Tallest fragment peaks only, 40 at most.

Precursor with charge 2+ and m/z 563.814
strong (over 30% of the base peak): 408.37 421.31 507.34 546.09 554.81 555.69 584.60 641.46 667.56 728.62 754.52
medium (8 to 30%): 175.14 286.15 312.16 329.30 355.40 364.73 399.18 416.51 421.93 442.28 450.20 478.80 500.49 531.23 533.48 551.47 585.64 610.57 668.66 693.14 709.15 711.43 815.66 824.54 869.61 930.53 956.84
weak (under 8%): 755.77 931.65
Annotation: none
Match: no peptide assigned

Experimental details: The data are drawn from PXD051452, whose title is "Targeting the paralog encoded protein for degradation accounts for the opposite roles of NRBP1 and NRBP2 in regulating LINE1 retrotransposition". Source organism: Homo sapiens. Conditions of this sample: strain: MCF-7; material: cells; extract: immunoprecipitate, in-gel trypsin digest. Proteolysis was carried out with trypsin. Fragment tolerance: 0.5 m/z.